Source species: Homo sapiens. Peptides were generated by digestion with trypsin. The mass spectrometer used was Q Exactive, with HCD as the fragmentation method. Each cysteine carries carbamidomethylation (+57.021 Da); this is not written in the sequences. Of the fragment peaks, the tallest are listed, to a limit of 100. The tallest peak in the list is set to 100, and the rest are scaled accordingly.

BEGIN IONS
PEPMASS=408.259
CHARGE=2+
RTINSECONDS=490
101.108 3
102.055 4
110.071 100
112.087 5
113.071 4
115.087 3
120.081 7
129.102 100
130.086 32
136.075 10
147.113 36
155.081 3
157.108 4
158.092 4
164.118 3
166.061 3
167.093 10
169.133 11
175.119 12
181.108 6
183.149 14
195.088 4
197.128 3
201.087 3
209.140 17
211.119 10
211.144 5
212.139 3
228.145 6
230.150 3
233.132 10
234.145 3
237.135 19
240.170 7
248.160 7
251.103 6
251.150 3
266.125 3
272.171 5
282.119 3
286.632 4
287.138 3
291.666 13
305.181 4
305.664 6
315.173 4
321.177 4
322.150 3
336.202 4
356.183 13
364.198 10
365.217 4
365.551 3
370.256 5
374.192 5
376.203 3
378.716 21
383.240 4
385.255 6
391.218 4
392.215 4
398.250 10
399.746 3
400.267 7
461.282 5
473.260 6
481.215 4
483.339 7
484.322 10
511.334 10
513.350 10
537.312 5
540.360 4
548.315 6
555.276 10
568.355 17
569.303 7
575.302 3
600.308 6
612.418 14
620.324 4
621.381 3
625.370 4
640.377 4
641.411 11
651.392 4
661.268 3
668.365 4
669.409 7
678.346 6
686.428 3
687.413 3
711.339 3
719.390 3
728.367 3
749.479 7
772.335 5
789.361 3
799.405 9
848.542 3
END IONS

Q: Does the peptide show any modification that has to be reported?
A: No.

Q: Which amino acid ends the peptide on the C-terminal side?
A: That is lysine (K).

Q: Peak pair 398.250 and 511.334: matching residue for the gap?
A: The spacing of 113.084 matches leucine or isoleucine (L/I), whose residue mass is 113.084.

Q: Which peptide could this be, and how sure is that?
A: {"RQIIGTK": "90%"}

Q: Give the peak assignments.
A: imm(K) = 101.108, imm(R-NH3) = 112.087, y1-H2O+ = 129.102, y1-NH3+ = 130.086, y1+ = 147.113, y2-H2O+ = 230.150, y2+ = 248.160, y3+ = 305.181, a3+ = 370.256, b3+ = 398.250, precursor-NH3++ = 399.746, a4+ = 483.339, b4+ = 511.334, a5+ = 540.360, b5+ = 568.355, a6+ = 641.411, b6-H2O+ = 651.392, b6+ = 669.409

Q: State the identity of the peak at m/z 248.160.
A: The signal at m/z 248.160 corresponds to y2+, namely the last 2 residues (TK), charge 1+.

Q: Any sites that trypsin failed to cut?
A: Yes: after R1 (1 in all).

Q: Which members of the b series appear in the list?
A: b3, b4, b5 and b6.